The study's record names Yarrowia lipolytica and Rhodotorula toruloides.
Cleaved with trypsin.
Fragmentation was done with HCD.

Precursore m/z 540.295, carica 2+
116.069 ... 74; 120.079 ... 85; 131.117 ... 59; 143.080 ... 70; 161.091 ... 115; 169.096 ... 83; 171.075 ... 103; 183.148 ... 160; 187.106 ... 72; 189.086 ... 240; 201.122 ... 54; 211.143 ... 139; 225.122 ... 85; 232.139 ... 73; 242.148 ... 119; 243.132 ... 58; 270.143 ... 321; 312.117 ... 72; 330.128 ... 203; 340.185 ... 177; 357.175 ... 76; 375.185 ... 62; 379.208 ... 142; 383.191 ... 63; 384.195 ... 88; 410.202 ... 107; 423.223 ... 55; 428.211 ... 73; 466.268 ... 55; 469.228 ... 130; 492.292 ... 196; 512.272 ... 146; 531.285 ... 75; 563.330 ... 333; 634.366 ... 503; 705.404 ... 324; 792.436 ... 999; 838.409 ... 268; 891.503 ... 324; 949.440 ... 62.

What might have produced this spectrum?
#1 STVSAAALFGR - high, 99%

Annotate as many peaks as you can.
{"y2": 232.139, "y3": 379.208, "y4": 492.292, "y5": 563.330, "y6": 634.366, "y7": 705.404, "y8": 792.436, "y9": 891.503, "b2": 189.086, "b4": 375.185, "b2-18": 171.075, "b3-18": 270.143, "b4-18": 357.175, "b5-18": 428.211, "a2": 161.091, "precursor-18^2": 531.285, "int(AA)": 143.080, "int(VS-18)": 169.096, "int(VS)": 187.106, "int(TV)": 201.122, "F immonium": 120.079}

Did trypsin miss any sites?
None.

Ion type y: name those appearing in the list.
y2, y3, y4, y5, y6, y7, y8 and y9.

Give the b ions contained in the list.
b2 and b4.